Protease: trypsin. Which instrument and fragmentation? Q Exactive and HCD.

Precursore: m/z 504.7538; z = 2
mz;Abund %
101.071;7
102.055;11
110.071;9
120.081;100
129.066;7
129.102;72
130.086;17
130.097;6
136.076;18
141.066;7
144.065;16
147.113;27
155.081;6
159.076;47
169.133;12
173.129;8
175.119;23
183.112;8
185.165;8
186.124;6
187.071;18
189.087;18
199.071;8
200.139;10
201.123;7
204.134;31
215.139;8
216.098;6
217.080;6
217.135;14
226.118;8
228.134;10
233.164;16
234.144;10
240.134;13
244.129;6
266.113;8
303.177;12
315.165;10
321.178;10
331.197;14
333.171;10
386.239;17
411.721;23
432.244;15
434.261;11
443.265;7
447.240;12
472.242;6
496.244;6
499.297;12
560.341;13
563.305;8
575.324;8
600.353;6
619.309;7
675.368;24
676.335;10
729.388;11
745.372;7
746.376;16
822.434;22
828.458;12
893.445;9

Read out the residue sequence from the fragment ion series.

Precursor m/z 504.7538, charge 2+, neutral mass 1007.493 Da.

y series | from C-terminus | start H2O + H+ (19.018):
y1 147.113: +128.095 = K
y2 204.134: +57.021 = G
y4 432.244: +228.110 = possibly D + L/I, or E + V, or M + P
y5 560.341: +128.097 = K
y6 675.368: +115.027 = D
y7 822.434: +147.066 = F
What is left from the last y ion to MH+: 186.07 = possibly W, or A + D, or E + G

Reading the b ions from the N-terminus, with a proton (1.007) as the start:
b(n) 187.071: +186.064 = possibly W, or A + D, or E + G
b(n) 676.335: +489.264 = an unread stretch
Final b -> MH+ less water: 314.15 = possibly K + W, or Q + W

Joining the ladders at b 676.335 and y 432.244: 99.07 = V
Joining the ladders at b 676.335 and y 204.134: 129.04 = E

The steps fix [186.064]FDKVEGK, where a mass stands for residues that they leave open.

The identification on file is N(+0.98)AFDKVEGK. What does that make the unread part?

186.064 Da is N(+0.98)A, whose residues add up to 186.064.
Calculated mass 1007.492 Da; observed 1007.493 Da.

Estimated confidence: 99%
Matched peaks:
ion	m/z
E immonium	102.055
F immonium	120.081
y1-18	129.102
y1-17	130.086
y1	147.113
a2	159.076
y2-18	186.124
b2	187.071
y2	204.134
int DK	244.129
y3-18	315.165
y7^2+	411.721
y4	432.244
y8^2+	447.240
int DKVE	472.242
prec-17^2+	496.244
y5	560.341
y6	675.368
b6	676.335
y7	822.434